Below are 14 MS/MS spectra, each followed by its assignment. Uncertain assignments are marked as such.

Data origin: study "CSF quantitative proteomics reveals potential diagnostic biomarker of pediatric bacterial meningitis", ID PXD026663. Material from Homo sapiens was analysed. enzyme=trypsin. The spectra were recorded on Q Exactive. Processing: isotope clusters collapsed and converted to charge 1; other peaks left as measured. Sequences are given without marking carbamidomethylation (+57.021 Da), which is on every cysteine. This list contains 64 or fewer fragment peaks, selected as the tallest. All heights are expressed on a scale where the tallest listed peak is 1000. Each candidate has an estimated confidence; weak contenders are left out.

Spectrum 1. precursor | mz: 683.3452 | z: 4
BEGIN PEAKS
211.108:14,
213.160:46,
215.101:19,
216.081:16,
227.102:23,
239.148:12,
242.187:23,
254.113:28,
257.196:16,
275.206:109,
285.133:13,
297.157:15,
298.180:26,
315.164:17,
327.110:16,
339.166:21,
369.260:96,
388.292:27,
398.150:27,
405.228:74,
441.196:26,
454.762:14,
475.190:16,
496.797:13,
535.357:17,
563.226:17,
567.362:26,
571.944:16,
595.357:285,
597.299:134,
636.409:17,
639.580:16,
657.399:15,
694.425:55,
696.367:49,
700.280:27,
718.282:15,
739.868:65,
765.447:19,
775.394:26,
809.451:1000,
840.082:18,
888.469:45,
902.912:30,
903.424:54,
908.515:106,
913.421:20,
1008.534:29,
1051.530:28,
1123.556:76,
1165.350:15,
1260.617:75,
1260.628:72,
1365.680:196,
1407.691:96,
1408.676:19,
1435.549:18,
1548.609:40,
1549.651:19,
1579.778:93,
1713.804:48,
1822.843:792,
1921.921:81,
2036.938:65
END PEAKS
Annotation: {"213.160": "int. LV", "297.157": "b3-H2O", "315.164": "b3", "405.228": "y7 2+", "454.762": "y8 2+", "696.367": "y6", "809.451": "y7", "903.424": "b16-NH3 2+", "908.515": "y8", "1822.843": "b16", "1921.921": "b17"}
Putative peptide: NSIAMQEQMLACKGFLVIGYSLEK
Confidence in the match: weak

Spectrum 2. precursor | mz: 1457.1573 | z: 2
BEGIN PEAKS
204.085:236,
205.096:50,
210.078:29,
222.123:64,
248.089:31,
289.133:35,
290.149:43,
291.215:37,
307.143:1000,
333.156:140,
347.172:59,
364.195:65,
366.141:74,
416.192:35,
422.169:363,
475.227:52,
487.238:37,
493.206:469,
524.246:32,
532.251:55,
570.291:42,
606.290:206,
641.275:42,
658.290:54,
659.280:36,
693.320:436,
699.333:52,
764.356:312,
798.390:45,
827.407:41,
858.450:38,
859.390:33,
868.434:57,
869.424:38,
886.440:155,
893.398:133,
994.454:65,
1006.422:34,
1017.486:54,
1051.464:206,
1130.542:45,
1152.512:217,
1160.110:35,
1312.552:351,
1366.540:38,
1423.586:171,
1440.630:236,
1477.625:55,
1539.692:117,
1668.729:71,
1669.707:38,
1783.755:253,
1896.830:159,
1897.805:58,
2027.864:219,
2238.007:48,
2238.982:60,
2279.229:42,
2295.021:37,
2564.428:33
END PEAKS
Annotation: {"205.096": "int. FG", "289.133": "y2-H2O", "290.149": "b3", "307.143": "y2", "333.156": "int. FGQ", "347.172": "b4", "422.169": "y3", "475.227": "b5", "493.206": "y4", "532.251": "b6", "570.291": "int. PIMLD", "606.290": "y5", "658.290": "b8-H2O", "659.280": "b8-NH3", "693.320": "y6", "699.333": "int. PIMLDE", "764.356": "y7", "858.450": "a10", "868.434": "b10-H2O", "869.424": "b10-NH3", "886.440": "b10", "893.398": "y8", "994.454": "y9", "1017.486": "b11", "1051.464": "y10", "1152.512": "y11", "1312.552": "y12", "1423.586": "y13-NH3", "1440.630": "y13", "1539.692": "y14", "1668.729": "y15", "1783.755": "y16", "1896.830": "y17", "2027.864": "y18", "2238.007": "y20", "2295.021": "y21"}
Putative peptide: AAFGQGSGPIMLDEVQCTGTEASLADCK
Confidence in the match: very strong
PTMs: only the fixed ones
Backbone bonds with an ion: 23 of 27
Residues whose order the peaks leave open: A1-F3, P9-I10, C27-K28

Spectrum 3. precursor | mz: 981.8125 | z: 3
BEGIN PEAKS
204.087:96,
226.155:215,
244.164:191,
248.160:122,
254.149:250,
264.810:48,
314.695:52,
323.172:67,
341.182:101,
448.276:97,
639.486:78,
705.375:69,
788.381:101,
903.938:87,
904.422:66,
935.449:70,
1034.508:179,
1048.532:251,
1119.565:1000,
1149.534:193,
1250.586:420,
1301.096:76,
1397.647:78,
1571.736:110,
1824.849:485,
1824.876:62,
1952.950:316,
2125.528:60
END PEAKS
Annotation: {"248.160": "y2", "254.149": "int. PGV", "341.182": "int. PGVS", "448.276": "y4", "705.375": "y6", "788.381": "b7", "903.938": "y17-H2O 2+", "904.422": "y17-NH3 2+", "935.449": "b8", "1034.508": "y9", "1048.532": "b9", "1119.565": "b10", "1149.534": "y10", "1250.586": "y11", "1397.647": "y12", "1571.736": "y14", "1824.849": "y17"}
Putative peptide: KLSENTDFLAPGVSSFTDSNQQESITK
Confidence in the match: strong
PTMs: none
Backbone bonds with an ion: 12 of 26
Residues whose order the peaks leave open: K1-D7, P11-V13, S19-Q21, Q22-E23, S24-I25, T26-K27

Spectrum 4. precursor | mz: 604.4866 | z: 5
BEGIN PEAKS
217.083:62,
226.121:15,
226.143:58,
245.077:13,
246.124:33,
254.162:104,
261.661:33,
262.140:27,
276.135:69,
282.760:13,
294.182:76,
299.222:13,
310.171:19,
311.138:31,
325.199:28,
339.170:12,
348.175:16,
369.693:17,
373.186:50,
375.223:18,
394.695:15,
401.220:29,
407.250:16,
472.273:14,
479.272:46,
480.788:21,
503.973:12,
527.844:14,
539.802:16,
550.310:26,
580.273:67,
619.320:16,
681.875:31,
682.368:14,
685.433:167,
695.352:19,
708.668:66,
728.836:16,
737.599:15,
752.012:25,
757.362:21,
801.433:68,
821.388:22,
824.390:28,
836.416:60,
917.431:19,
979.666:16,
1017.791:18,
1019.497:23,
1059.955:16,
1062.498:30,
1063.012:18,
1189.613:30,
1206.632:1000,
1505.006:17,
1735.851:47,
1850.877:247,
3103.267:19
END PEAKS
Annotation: {"262.140": "y2", "310.171": "b6-H2O 2+", "325.199": "b3", "375.223": "y3", "401.220": "y7 2+", "479.272": "int. PRPQ", "550.310": "b5", "681.875": "y11 2+", "695.352": "int. PRPQSE", "708.668": "y17 3+", "801.433": "y7", "917.431": "y15-NH3 2+", "1062.498": "y17 2+", "1735.851": "y14", "1850.877": "y15"}
Putative peptide: APRPQSEESWDEEDKRNYPSLELDK
Confidence in the match: strong
PTMs: none
Backbone bonds with an ion: 9 of 24
Residues whose order the peaks leave open: A1-R3, P4-Q5, S6-E8, S9-W10, E12-D14, K15-Y18, P19-E22, D24-K25

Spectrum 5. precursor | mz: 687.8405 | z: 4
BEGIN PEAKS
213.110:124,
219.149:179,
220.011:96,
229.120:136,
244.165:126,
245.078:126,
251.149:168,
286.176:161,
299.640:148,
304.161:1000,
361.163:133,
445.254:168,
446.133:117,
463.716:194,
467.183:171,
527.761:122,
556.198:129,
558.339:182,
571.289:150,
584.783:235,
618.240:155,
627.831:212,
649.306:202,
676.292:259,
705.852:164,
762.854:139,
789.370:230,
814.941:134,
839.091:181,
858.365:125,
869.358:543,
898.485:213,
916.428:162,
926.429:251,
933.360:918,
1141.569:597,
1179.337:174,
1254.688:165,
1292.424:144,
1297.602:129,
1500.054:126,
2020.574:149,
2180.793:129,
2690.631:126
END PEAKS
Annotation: {"304.161": "y2", "445.254": "int. PPLH", "463.716": "y7 2+", "558.339": "int. PPLHI", "584.783": "y9 2+", "649.306": "y10 2+", "676.292": "y5", "705.852": "y11 2+", "762.854": "y12 2+", "789.370": "y6", "926.429": "y7", "1297.602": "y10"}
Putative peptide: GLPPLHIYWM[+15.9949]NIELEHIEQDER
Confidence in the match: strong
PTMs: oxidation on M10
Backbone bonds with an ion: 8 of 21
Residues whose order the peaks leave open: G1-M10, L14-E15, E18-D20, E21-R22

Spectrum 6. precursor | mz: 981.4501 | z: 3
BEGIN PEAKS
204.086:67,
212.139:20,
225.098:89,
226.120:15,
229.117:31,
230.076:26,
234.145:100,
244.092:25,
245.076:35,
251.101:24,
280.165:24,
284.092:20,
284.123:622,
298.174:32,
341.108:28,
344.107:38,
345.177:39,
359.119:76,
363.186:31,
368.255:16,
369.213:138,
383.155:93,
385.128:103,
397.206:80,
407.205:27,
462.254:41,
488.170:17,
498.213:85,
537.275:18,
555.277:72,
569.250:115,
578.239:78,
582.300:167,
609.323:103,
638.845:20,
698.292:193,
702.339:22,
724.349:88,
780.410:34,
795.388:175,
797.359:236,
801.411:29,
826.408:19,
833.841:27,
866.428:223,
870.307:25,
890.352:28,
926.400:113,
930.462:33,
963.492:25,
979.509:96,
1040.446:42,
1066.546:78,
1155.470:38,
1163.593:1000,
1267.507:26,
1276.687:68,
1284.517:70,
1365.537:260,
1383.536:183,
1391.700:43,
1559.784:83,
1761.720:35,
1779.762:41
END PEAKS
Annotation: {"582.300": "b11 2+", "638.845": "b12 2+", "833.841": "y13 2+", "963.492": "b9", "1163.593": "b11", "1276.687": "b12", "1761.720": "y14-H2O", "1779.762": "y14"}
Putative peptide: ELAALAQEHSILCYKILGDFEDSCC
Confidence in the match: weak

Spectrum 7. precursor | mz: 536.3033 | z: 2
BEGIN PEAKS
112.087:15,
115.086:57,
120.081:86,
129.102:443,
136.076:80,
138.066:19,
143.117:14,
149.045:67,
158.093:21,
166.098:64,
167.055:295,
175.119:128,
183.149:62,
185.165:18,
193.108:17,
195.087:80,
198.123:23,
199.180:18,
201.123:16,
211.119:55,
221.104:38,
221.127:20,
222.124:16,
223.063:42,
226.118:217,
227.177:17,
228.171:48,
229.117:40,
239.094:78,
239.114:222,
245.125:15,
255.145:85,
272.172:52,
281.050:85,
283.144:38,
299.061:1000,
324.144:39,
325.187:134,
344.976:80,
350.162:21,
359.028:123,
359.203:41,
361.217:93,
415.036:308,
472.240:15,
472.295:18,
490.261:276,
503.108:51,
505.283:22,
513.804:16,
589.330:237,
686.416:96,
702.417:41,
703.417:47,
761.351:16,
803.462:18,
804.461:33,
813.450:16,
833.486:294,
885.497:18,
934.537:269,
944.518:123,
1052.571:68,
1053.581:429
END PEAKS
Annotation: {"112.087": "R-NH3 immonium", "120.081": "F immonium", "158.093": "y1-NH3", "175.119": "y1", "211.119": "a2", "221.104": "b2-H2O", "239.114": "b2", "255.145": "y2-NH3", "272.172": "y2", "686.416": "y6", "833.486": "y7", "934.537": "y8"}
Putative peptide: HTFTLSLPR
Confidence in the match: very strong
PTMs: none
Backbone bonds with an ion: 5 of 8
Residues whose order the peaks leave open: T4-L7

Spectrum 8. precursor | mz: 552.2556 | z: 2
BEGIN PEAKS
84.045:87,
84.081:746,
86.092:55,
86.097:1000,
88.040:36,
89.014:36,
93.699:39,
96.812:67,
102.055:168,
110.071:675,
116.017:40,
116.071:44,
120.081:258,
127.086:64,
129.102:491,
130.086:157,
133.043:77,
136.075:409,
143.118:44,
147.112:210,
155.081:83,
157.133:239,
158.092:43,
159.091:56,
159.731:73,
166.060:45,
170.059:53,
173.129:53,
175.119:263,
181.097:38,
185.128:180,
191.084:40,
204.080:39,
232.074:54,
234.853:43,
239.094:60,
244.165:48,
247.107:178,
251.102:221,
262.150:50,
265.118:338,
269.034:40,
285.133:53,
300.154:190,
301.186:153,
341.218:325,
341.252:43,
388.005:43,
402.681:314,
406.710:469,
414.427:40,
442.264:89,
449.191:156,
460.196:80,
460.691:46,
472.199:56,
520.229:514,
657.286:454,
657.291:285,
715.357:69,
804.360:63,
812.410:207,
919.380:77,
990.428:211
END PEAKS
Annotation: {"86.097": "L/I immonium", "88.040": "D immonium", "110.071": "H immonium", "120.081": "F immonium", "133.043": "C(cam) immonium", "157.133": "a2", "158.092": "y1-NH3", "175.119": "y1", "185.128": "b2", "285.133": "int. FH", "300.154": "b3", "402.681": "y6 2+", "449.191": "y3", "460.196": "y7 2+", "520.229": "y4", "657.286": "y5", "804.360": "y6", "919.380": "y7", "990.428": "y8"}
Putative peptide: LADFHANCR
Confidence in the match: very strong
PTMs: only the fixed ones
Backbone bonds with an ion: 7 of 8
Residues whose order the peaks leave open: N7-C8

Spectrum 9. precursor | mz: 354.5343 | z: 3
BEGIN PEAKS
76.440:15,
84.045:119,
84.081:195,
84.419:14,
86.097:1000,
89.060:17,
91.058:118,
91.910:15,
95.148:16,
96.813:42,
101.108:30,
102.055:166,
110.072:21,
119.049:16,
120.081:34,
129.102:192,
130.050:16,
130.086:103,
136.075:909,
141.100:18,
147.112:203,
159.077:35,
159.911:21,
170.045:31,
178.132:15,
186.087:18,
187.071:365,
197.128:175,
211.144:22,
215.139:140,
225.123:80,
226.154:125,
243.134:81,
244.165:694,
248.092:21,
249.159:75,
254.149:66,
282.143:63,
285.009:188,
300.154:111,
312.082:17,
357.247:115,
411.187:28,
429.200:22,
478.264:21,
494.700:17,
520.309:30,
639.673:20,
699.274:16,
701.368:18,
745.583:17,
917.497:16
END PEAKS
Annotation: {"84.045": "E-H2O immonium", "84.081": "K-NH3 immonium", "86.097": "L/I immonium", "101.108": "K immonium", "102.055": "a1", "129.102": "y1-H2O", "130.086": "y1-NH3", "136.075": "Y immonium", "147.112": "y1", "159.077": "int. GE-CO", "187.071": "int. GE", "211.144": "int. LP", "215.139": "a2", "225.123": "b2-H2O", "226.154": "y2-H2O", "243.134": "b2", "244.165": "y2", "282.143": "b3-H2O", "300.154": "b3", "357.247": "y3", "411.187": "b4-H2O", "429.200": "b4", "520.309": "y4"}
Putative peptide: EIGELYLPK
Confidence in the match: very strong
PTMs: none
Backbone bonds with an ion: 7 of 8
Residues whose order the peaks leave open: E1-I2

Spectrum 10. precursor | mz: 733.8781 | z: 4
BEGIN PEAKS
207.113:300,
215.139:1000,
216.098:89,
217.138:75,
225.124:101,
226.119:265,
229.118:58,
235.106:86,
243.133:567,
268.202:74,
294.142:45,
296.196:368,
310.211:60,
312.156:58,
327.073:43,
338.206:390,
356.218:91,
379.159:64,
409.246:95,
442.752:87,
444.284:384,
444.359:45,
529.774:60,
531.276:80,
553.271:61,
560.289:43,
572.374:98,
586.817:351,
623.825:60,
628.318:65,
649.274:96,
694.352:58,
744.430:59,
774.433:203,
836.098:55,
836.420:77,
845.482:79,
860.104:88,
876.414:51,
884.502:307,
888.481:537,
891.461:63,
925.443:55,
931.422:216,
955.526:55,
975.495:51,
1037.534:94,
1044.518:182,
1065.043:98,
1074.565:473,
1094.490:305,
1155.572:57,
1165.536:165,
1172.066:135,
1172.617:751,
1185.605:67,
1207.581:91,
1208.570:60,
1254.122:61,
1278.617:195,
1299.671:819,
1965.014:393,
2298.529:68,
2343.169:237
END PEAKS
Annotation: {"207.113": "int. AY-CO", "215.139": "a2", "216.098": "int. SQ", "225.124": "b2-H2O", "226.119": "int. PQ", "229.118": "int. DI", "235.106": "int. AY", "243.133": "b2", "338.206": "b3-H2O", "356.218": "b3", "379.159": "int. YSQ", "409.246": "b4-H2O", "444.284": "y4", "553.271": "int. PRPSD", "572.374": "y5", "694.352": "b12-H2O 2+", "774.433": "y7", "836.098": "y21 3+", "888.481": "y8", "1074.565": "y9", "1172.066": "b20-H2O 2+", "1185.605": "y10-NH3", "1299.671": "y11", "1965.014": "y17", "2343.169": "y20"}
Putative peptide: ELIAYSQYPRPSDIPQWNSDKPSLK
Confidence in the match: strong
PTMs: none
Backbone bonds with an ion: 11 of 24
Residues whose order the peaks leave open: E1-L2, S6-Y8, P9-I14, P15-Q16, S19-D20, P22-K25

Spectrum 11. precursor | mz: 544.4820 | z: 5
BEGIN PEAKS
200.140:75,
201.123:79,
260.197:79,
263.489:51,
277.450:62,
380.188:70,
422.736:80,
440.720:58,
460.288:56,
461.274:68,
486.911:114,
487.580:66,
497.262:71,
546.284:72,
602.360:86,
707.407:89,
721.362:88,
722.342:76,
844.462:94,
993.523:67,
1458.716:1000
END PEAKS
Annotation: {"201.123": "int. SL", "260.197": "y2", "422.736": "y7 2+", "486.911": "y12 3+", "707.407": "y6", "844.462": "y7", "1458.716": "y12"}
Putative peptide: GPLEHLYSLHIPNCDKHGLYNLK
Confidence in the match: weak

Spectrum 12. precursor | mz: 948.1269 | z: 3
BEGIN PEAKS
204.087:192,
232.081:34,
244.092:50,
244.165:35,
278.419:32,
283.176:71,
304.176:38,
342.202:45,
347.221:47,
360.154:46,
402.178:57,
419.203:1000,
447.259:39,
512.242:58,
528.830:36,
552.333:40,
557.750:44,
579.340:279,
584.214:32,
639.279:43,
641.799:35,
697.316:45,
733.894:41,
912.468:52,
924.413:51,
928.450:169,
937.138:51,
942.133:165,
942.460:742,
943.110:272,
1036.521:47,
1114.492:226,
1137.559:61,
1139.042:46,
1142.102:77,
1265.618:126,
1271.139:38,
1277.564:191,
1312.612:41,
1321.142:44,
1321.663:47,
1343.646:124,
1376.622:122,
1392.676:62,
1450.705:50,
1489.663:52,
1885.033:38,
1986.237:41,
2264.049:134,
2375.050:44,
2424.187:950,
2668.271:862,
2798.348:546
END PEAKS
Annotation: {"304.176": "b2", "402.178": "b3-NH3", "419.203": "b3", "447.259": "y8 2+", "557.750": "b9 2+", "579.340": "y5", "639.279": "b10 2+", "697.316": "b5", "733.894": "y13 2+", "942.133": "precursor-H2O 3+", "942.460": "precursor-NH3 3+", "1036.521": "y9-NH3", "1114.492": "b9", "1137.559": "y10-NH3", "1265.618": "y11-NH3", "1277.564": "b10", "1343.646": "y23 2+", "1376.622": "b11", "2264.049": "b19", "2424.187": "y21", "2668.271": "b23"}
Putative peptide: RFDFMGTCVYVLAQTCGTRPGLHR
Confidence in the match: strong
PTMs: only the fixed ones
Backbone bonds with an ion: 10 of 23
Residues whose order the peaks leave open: F4-M5, G6-V9, L12-C16, G17-R19, P20-H23

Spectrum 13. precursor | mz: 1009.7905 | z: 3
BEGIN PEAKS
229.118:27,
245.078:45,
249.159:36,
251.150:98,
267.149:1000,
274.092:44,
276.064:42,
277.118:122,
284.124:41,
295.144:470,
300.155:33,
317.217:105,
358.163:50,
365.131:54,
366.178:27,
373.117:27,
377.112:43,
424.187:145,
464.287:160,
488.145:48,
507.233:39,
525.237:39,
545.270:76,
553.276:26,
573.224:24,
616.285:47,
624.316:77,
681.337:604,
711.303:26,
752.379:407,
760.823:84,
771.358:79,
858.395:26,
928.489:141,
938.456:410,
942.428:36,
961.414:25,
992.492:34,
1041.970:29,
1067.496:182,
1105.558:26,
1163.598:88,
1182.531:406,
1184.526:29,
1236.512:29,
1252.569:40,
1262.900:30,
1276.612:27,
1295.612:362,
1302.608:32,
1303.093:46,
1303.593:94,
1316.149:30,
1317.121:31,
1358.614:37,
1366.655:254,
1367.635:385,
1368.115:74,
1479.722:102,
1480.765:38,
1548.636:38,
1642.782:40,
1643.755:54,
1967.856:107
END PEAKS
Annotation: {"229.118": "int. DL", "245.078": "int. DE", "267.149": "a2", "276.064": "int. CD", "277.118": "int. FE", "295.144": "b2", "300.155": "int. ALD", "317.217": "y3", "358.163": "int. LDE", "365.131": "int. GCF", "377.112": "int. TCD", "424.187": "b3", "464.287": "y4", "507.233": "b4-H2O", "525.237": "b4", "624.316": "y5", "681.337": "y6", "752.379": "y7", "938.456": "y8", "1067.496": "y9", "1182.531": "y10", "1295.612": "y11", "1302.608": "y22 2+", "1358.614": "y23-NH3 2+", "1366.655": "y12", "1479.722": "y13", "1548.636": "b12", "1642.782": "y14"}
Putative peptide: FFETCDLDNDKYIALDEWAGCFGIK
Confidence in the match: very strong
PTMs: only the fixed ones
Backbone bonds with an ion: 15 of 24
Residues whose order the peaks leave open: C5-K11, G23-K25

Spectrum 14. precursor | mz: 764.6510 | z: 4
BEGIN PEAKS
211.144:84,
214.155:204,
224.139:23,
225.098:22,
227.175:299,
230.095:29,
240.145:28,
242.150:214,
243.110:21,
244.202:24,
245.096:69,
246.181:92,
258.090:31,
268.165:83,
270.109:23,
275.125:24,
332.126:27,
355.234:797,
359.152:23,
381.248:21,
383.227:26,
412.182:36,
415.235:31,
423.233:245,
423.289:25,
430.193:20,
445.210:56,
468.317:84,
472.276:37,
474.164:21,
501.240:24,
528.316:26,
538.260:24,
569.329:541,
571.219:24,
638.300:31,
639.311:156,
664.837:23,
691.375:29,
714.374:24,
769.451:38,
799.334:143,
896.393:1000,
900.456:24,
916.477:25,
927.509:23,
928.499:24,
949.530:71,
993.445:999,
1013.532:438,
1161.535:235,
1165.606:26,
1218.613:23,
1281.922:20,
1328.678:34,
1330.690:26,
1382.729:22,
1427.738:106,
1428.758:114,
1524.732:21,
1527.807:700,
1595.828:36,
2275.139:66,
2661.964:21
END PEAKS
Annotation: {"211.144": "int. LP", "214.155": "int. LQ-CO", "227.175": "b2", "230.095": "int. PC-CO", "242.150": "int. LQ", "258.090": "int. PC", "268.165": "int. PLG", "275.125": "int. HH", "355.234": "b3", "381.248": "int. LPLG", "415.235": "int. PLGF", "423.233": "y3", "468.317": "b4", "474.164": "int. PCTD", "528.316": "int. PLGFL", "538.260": "y4", "571.219": "int. PPCTD", "639.311": "y5", "691.375": "int. PLGFLY", "799.334": "y6", "896.393": "y7", "993.445": "y8", "1161.535": "y10"}
Putative peptide: LLQLPLGFLYVHHTYVPAPPCTDFTR
Confidence in the match: strong
PTMs: only the fixed ones
Backbone bonds with an ion: 10 of 25
Residues whose order the peaks leave open: P5-V16, P17-A18, F24-R26